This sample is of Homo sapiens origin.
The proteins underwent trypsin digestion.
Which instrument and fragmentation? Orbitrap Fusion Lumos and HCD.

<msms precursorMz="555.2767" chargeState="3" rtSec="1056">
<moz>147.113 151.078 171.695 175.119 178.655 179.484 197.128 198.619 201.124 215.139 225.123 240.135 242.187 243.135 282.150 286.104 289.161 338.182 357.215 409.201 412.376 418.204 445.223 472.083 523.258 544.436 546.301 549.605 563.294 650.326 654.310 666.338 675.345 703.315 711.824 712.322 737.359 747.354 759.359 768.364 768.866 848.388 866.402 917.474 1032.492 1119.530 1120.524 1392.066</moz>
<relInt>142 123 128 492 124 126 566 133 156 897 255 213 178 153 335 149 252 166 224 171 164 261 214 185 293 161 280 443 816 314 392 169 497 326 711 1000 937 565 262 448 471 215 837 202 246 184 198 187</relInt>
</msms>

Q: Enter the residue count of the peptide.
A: The peptide has 14 residues.

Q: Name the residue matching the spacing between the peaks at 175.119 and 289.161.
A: That is a gap of 114.042, so it matches asparagine (N) (residue mass 114.043).

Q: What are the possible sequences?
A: {"KLN[Deamidated]STSDIEEKENR": "secure, 99%"}

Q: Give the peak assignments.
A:
712.322 y12++ iso1
711.824 y12++
747.354 b7
675.345 y5
175.119 y1
768.866 y13++ iso1
768.364 y13++
549.605 parent-NH3+++
654.310 y11++
703.315 y12-NH3++
546.301 y4
759.359 y13-H2O++
418.204 y3
289.161 y2
1032.492 y8
357.215 b3
917.474 y7
1120.524 y9 iso1
1119.530 y9
242.187 b2

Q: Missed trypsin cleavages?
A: The number of missed sites is 2: after K1 and K11.